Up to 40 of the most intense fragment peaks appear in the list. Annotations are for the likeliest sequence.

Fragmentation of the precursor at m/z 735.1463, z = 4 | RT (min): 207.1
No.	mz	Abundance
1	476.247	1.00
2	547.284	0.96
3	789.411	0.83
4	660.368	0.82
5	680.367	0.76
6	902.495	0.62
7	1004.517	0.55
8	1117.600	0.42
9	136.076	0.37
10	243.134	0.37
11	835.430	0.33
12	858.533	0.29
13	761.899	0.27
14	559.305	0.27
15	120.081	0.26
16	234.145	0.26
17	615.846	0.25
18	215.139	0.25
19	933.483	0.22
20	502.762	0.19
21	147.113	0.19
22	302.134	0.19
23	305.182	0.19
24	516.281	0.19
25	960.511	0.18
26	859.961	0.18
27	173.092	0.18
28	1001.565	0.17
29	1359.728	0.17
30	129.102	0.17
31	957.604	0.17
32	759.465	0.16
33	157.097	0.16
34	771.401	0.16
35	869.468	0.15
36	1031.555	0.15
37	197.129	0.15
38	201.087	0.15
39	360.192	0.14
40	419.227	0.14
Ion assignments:
147.11 → y1
234.15 → y2
305.18 → y3
419.23 → y4
476.25 → y5
547.28 → y6
660.37 → y7
789.41 → y8
902.50 → y9
1001.57 → y10
1117.60 → b12
1359.73 → b14
129.10 → y1-H2O
771.40 → y8-H2O
173.09 → int AT
197.13 → int LT-H2O
201.09 → int AE
215.14 → int LT
243.13 → int LE
302.13 → int TAE
136.08 → Y immonium
Proposed peptides: {"(+42.01)-VGATAAVYSAAILEYLTAEVLELAGNASK": "90%"}
Elemental formula: C132H213N31O44 | Error: +6.1 ppm | Explained intensity: 61% | Backbone bonds with an ion: 12 of 28 | Neutral mass: 2936.556 Da | Order not shown by the fragments: V1-I12, L13-E14, Y15-E19

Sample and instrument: Origin (species): Homo sapiens. The protease here was trypsin. Note that fragmentation was by HCD.